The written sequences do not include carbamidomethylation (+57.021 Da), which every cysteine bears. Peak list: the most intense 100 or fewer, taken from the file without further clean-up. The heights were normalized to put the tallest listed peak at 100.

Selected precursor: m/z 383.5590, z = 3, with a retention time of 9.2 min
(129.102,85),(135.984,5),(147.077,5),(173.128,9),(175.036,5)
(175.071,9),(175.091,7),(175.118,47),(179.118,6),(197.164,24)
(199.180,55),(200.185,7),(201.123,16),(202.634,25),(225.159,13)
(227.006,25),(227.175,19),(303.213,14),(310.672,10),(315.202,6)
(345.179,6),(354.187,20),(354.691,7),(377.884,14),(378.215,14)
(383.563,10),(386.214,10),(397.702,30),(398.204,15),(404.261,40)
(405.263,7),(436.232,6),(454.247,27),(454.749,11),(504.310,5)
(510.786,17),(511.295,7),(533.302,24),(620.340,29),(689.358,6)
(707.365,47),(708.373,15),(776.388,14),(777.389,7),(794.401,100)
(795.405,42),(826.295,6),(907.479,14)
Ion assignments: 175.118 (y1 +R), 303.213 (y2 +K), 404.261 (y3 +T), 202.634 (y3 2+), 533.302 (y4 +E), 620.340 (y5 +S), 310.672 (y5 2+), 707.365 (y6 +S), 354.187 (y6 2+), 794.401 (y7 +S), 397.702 (y7 2+), 907.479 (y8 +L), 454.247 (y8 2+), 510.786 (y9 2+ +L), 689.358 (y6-H2O), 345.179 (y6-H2O 2+), 776.388 (y7-H2O), 225.159 (b2-NH3), 377.884 (precursor-NH3 3+), 147.077 (internal SS-CO), 173.128 (internal LS-CO), 175.071 (internal SS), 199.180 (internal LL-CO), 201.123 (internal LS), 227.175 (internal LL), 200.185 (internal LL-CO iso1), 354.691 (y6 2+ iso1), 378.215 (precursor-NH3 3+ iso1), 398.204 (y7 2+ iso1), 405.263 (y3 iso1), 454.749 (y8 2+ iso1), 708.373 (y6 iso1), 777.389 (y7-H2O iso1), 795.405 (y7 iso1)
Peptide matches:
  KLLSSSETKR (firm)
Mods: none | Theoretical neutral mass: 1147.6561 Da | Error: -0.8 ppm | Intensity explained: 78% | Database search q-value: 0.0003 | Protein match: Metastasis-associated protein MTA1 (MTA1, Q13330) | Residues: 670-679 | Measured neutral mass: 1147.655 Da | Residues the ladder does not order: none

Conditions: Sample: Homo sapiens. Sample conditions: treatment: bait: KAT6A-P300 fusion. For digestion, trypsin was used. Instrument used: Orbitrap Exploris 480. Fragmentation used: HCD.